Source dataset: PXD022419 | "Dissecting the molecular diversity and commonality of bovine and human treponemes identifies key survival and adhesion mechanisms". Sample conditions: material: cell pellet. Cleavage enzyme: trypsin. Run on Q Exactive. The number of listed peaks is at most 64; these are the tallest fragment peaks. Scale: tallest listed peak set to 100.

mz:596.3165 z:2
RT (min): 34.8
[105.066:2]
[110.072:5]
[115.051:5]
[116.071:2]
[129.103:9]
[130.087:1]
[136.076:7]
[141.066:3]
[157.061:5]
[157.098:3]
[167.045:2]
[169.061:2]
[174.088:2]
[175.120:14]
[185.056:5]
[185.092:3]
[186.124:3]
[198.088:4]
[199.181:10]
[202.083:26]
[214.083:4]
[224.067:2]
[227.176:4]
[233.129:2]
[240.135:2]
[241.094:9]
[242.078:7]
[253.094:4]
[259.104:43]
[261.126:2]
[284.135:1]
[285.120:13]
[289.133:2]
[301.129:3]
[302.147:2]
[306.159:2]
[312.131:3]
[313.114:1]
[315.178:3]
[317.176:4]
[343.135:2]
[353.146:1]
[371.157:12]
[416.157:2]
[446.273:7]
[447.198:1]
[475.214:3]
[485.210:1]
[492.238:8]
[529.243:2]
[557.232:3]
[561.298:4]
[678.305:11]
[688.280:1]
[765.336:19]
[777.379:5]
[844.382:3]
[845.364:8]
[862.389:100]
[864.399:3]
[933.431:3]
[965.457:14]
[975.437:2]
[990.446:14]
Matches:
1. LLTSSEDSALR | 90%
Chemical formula: C49H86N14O20
Theoretical neutral mass: 1190.6143 Da
Precursor mass error: +3.5 ppm
Explained intensity: 13%
Observed mass: 1190.618 Da
Peak assignments:
  175.120 y1
  965.457 y9
  199.181 a2
  446.273 y4
  777.379 y7
  561.298 y5
  227.176 b2
  864.399 y8
Likely interfering peptide: SNGAPSGEWMR/2 at m/z 596.27, with b2 202.083, b3 259.104, y2 306.159, y3 492.238, y5 678.305, y6 765.336, y7 862.389, y8 933.431, y9 990.446